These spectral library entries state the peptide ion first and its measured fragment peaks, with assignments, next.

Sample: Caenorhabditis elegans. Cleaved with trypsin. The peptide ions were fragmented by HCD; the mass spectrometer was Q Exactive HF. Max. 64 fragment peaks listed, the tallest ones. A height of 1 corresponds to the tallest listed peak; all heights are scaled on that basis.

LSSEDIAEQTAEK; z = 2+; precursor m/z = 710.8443
101.071 / 0.08 (imm. Q)
129.103 / 0.24 (y1-H2O)
136.076 / 0.12
147.114 / 0.23 (y1)
173.129 / 0.28 (a2)
175.085 / 0.07
175.120 / 0.07
189.088 / 0.08 (int. SE-CO)
201.123 / 0.46 (b2)
217.082 / 0.25 (int. SE)
270.145 / 0.41 (b3-H2O)
288.157 / 0.08 (b3)
310.177 / 0.35
332.108 / 0.36 (int. SED)
347.193 / 0.14 (y3)
373.248 / 0.07
383.229 / 0.13
399.184 / 0.09 (b4-H2O)
419.141 / 0.10 (int. SSED)
448.239 / 0.11 (y4)
514.211 / 0.07 (b5-H2O)
532.226 / 0.12 (b5)
705.339 / 0.38 (y6)
776.381 / 1.00 (y7)
889.459 / 0.36 (y8)
1004.480 / 0.32 (y9)
1220.559 / 0.41 (y11)
1307.597 / 0.10 (y12)
ID confidence: 99%